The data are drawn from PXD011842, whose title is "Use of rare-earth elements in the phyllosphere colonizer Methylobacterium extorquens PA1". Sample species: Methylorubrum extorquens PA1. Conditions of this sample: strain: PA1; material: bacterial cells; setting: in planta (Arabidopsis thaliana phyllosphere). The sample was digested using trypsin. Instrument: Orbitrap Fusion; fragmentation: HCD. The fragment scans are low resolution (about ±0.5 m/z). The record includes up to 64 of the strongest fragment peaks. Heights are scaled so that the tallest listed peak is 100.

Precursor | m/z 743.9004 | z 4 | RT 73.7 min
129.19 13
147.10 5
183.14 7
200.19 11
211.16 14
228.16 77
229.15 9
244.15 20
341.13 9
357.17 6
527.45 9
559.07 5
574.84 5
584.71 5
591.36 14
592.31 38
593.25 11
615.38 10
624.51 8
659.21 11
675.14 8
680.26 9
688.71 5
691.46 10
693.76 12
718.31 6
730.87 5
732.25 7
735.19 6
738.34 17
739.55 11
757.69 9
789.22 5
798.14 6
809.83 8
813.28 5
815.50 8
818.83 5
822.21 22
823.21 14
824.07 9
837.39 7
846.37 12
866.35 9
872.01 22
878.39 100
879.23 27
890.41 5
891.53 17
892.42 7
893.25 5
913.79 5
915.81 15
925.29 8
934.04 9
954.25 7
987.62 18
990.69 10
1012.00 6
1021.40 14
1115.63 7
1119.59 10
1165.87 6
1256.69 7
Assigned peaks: 147.10: y1 +K, 592.31: y5, 691.46: y6 +V, 891.53: y8 +SL, 990.69: y9 +V, 1119.59: y10 +E, 624.51: y11++ +K, 693.76: y18+++, 822.21: y22+++, 878.39: y24+++ +PA, 915.81: y25+++ +I, 228.16: b2 +LN, 341.13: b3 +I, 129.19: y1-H2O, 211.16: b2-NH3, 200.19: a2, 593.25: y5 iso1, 892.42: y8 iso1
Top hit: LNIPATTALRFEPGDEKEVSLVPYQGK
Confidence: 99%
Modifications: none | Calculated monoisotopic mass: 2971.5655 Da | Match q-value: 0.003 | Protein match: Urease subunit beta (ureB, B7KRY3) | Residues: 68-94 | Organism: Methylorubrum extorquens | Observed mass: 2971.572 Da